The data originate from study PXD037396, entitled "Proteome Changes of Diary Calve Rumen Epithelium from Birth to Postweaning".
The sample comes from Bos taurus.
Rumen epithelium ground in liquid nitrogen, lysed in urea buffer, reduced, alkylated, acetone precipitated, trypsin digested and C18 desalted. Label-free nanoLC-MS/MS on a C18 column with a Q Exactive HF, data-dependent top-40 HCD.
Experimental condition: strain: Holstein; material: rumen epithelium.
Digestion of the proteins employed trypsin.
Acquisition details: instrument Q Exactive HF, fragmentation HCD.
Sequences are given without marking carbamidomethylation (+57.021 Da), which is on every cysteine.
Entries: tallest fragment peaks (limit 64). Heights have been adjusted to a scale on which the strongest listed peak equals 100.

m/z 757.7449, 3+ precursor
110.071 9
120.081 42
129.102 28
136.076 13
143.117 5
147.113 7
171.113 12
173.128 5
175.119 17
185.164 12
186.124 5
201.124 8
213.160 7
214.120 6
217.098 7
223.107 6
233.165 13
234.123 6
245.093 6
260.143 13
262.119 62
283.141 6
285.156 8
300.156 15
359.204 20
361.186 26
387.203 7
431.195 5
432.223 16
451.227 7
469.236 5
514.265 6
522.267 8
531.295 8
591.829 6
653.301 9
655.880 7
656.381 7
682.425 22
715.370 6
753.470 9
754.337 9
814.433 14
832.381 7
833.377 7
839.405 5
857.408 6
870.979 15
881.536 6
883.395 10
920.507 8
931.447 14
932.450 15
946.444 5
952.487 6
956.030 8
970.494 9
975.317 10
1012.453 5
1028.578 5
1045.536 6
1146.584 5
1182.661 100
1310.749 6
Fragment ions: 175.119 = y1 +R, 359.204 = y3 +PS, 682.425 = y6 +PII, 753.470 = y7 +A, 1028.578 = y9 +FQ, 1182.661 = y11 +PG, 591.829 = y11^2, 1310.749 = y12 +K, 655.880 = y12^2, 814.433 = y15^2 +GEM, 870.979 = y16^2 +I, 920.507 = y17^2 +V, 956.030 = y18^2 +A, 262.119 = b2 +FN, 361.186 = b3 +V, 432.223 = b4 +A, 531.295 = b5 +V, 245.093 = b2-NH3, 514.265 = b5-NH3, 234.123 = a2, 143.117 = VA-CO internal, 171.113 = VA internal, 185.164 = VI-CO internal, 186.124 = NV-CO internal, 213.160 = VI internal, 214.120 = NV internal, 260.143 = MK internal, 285.156 = NVA internal, 300.156 = IGE internal, 431.195 = IGEM internal, 120.081 = immonium F, 656.381 = y12^2 M+1
Top candidate: FNVAVIGEMKPGFQAPIIPSR
Confidence: 99%
PTMs: none; Formula: C105H167N27O27S; Monoisotopic mass: 2270.2245 Da; Error: -5.1 ppm; Share of listed intensity explained: 65%; Bonds covered: 12 of 20; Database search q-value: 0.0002; Precursor neutral mass: 2270.213 Da